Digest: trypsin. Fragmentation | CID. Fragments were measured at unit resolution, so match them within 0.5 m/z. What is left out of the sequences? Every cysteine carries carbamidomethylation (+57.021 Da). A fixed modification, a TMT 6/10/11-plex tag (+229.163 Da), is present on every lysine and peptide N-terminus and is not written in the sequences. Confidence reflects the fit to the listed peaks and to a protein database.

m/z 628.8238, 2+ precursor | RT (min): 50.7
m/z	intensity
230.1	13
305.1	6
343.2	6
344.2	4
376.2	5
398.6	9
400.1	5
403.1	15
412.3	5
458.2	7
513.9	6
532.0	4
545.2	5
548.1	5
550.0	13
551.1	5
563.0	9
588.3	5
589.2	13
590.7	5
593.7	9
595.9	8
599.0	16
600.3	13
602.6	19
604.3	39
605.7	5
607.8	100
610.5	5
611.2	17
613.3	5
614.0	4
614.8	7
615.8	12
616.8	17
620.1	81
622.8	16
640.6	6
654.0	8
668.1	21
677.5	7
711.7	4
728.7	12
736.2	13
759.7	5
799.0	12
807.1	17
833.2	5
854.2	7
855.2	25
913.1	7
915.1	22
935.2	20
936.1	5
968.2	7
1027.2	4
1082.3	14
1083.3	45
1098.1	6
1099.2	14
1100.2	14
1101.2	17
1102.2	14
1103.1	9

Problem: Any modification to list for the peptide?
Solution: No modification to report.

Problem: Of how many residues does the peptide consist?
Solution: The peptide is 8 residues long.

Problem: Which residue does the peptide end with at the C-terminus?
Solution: Arginine, R.

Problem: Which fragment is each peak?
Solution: 400.1 y6++, 458.2 b2, 589.2 b3, 620.1 parent-H2O++, 668.1 y5, 736.2 b4, 807.1 b5, 935.2 b6, 936.1 b6 13C, 1082.3 b7

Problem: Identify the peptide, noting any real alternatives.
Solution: NNMFAQFR (confidence 0.99)

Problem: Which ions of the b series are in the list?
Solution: b2, b3, b4, b5, b6 and b7.

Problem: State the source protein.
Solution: Exocyst complex component 6B (Exoc6b, A6H5Z3), residues 777 to 784.

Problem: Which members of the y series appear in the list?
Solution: y5 and y6.

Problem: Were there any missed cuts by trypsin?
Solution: There are none.